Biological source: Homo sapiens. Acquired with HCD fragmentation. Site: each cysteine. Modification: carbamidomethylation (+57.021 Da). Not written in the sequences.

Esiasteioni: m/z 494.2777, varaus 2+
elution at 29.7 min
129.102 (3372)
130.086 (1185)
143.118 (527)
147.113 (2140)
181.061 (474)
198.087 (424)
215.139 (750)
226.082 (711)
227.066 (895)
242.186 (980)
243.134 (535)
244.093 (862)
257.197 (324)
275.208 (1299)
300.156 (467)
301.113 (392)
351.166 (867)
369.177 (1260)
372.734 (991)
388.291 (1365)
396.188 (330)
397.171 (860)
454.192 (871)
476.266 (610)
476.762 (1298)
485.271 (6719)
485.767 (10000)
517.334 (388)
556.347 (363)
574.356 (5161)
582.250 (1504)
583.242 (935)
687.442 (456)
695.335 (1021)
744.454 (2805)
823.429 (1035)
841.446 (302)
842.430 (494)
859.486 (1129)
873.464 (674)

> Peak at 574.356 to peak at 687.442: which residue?
A difference of 113.086 is observed; it matches leucine or isoleucine (L/I), residue mass 113.084.

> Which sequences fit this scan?
QDGLGELKK
Chance of being right: 99%

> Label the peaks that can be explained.
147.113 [y1]; 275.208 [y2]; 388.291 [y3]; 517.334 [y4]; 574.356 [y5]; 687.442 [y6]; 744.454 [y7]; 372.734 [y7++]; 859.486 [y8]; 244.093 [b2]; 301.113 [b3]; 841.446 [b8]; 129.102 [y1-H2O]; 130.086 [y1-NH3]; 257.197 [y2-H2O]; 556.347 [y5-H2O]; 226.082 [b2-H2O]; 227.066 [b2-NH3]; 396.188 [b4-H2O]; 397.171 [b4-NH3]; 454.192 [b5-NH3]; 582.250 [b6-H2O]; 583.242 [b6-NH3]; 695.335 [b7-H2O]; 823.429 [b8-H2O]; 485.271 [precursor-H2O++]; 485.767 [precursor-NH3++]; 215.139 [internal EL-CO]; 242.186 [internal LK]; 243.134 [internal EL]; 300.156 [internal LGE]

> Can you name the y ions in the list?
y1, y2, y3, y4, y5, y6, y7 and y8.